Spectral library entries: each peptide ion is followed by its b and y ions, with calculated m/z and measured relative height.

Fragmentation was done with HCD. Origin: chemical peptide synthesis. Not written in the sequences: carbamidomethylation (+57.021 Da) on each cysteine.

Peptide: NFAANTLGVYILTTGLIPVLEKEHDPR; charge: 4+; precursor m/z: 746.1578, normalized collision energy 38
175.119 121 y1
262.119 128 b2
272.172 999 y2
333.156 97 b3
404.193 29 b4
512.265 23 y8++
524.258 22 y4
610.325 86 y10++
619.283 29 b6
653.300 18 y5
751.920 22 y13++
781.395 31 y6
789.389 29 b8
802.444 25 y14++
852.968 21 y15++
888.457 30 b9
909.510 22 y16++
910.438 32 y7
1051.521 24 b10
1219.643 261 y10
1232.694 24 y22++
1332.727 46 y11

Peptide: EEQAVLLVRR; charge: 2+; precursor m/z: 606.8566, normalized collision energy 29
175.119 643 y1
387.151 71 b3
458.188 242 b4
477.814 999 y8++
542.335 684 y9++
543.373 76 y4
656.457 176 y5
670.341 60 b6
826.562 78 y7
1038.594 372 b9

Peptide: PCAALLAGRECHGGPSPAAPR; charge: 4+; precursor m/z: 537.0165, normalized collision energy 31
175.119 29 y1
256.153 403 y5++
258.091 269 b2
272.172 52 y2
299.669 12 y6++
329.128 86 b3
343.209 68 y3
348.195 220 y7++
376.706 17 y8++
400.165 80 b4
405.217 34 y9++
414.246 147 y4
446.213 110 b12+++
455.750 15 b9++
465.220 215 b13+++
473.746 32 y10++
484.227 540 b14+++
507.244 66 y15+++
511.299 999 y5
513.249 91 b5
516.578 51 b15+++
520.271 37 b10++
544.939 45 y16+++
545.589 374 b16+++
553.762 54 y11++
577.940 15 b17+++
582.634 87 y17+++
598.331 203 y6
600.287 61 b11++
601.619 38 b18+++
606.313 152 y18+++
618.283 22 y12++
625.298 14 b19+++
626.333 38 b6
629.992 460 y19+++
668.816 99 b12++
683.335 543 y20+++
695.383 225 y7
697.327 70 b13++
724.844 87 y14++
725.838 245 b14++
752.405 117 y8
760.363 230 y15++
774.364 9 b15++
809.426 158 y9
816.905 151 y16++
873.447 53 y17++
908.965 64 y18++
944.484 13 y19++
1199.566 14 b11

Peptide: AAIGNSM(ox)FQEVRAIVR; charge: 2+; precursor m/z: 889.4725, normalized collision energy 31
143.081 64 b2
175.119 999 y1
256.166 89 b3
274.187 136 y2
313.187 63 b4
458.309 196 y4
514.262 66 b6
559.327 132 y9++
713.478 166 y6
818.435 35 y14++

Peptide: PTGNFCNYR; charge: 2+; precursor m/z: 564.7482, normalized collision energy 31
175.119 325 y1
199.108 373 b2
256.129 61 b3
338.182 74 y2
370.172 83 b4
380.166 25 y5++
437.187 24 y6++
452.225 128 y3
516.222 48 y8++
517.241 46 b5
759.324 269 y5
873.367 185 y6
930.389 999 y7
1031.436 821 y8

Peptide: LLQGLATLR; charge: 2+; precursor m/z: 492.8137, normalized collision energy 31
175.119 70 y1
227.175 299 b2
288.203 61 y2
355.234 55 b3
379.730 56 y7++
389.251 184 y3
436.272 70 y8++
460.288 310 y4
573.372 108 y5
630.393 856 y6
758.452 999 y7
871.536 107 y8

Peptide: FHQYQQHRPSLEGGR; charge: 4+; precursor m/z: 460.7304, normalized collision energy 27
175.119 80 y1
285.135 600 b2
289.162 538 y3
352.661 95 b5++
413.193 168 b3
418.204 389 y4
436.241 310 y8++
437.211 109 b10+++
476.576 110 y12+++
504.770 999 y9++
517.920 92 b12+++
519.262 345 y13+++
563.271 135 b8++
564.949 625 y14+++
568.800 486 y10++
576.257 87 b4
632.829 158 y11++
704.315 94 b5
715.373 188 y7

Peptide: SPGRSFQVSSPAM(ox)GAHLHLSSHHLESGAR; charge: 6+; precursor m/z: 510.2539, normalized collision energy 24
175.119 71 y1
185.092 95 b2
316.672 60 y6++
380.690 296 b7++
385.201 110 y7++
390.210 94 y4
398.539 136 y11+++
430.225 280 b8++
444.225 63 y12+++
453.731 145 y8++
473.741 226 b9++
481.920 56 y13+++
485.247 182 b5
497.247 175 y9++
517.257 408 b10++
519.252 163 y5
527.606 92 y14+++
540.763 126 y10++
570.292 577 y16+++
576.283 205 b17+++
597.305 106 y11++
601.302 271 b12++
619.304 999 y17+++
632.315 160 b6
632.336 160 y6
642.983 204 y18+++
665.834 182 y12++
675.334 514 y19+++
704.345 129 y20+++
722.376 72 y13++
733.356 154 y21+++
760.374 123 b7
906.454 76 y8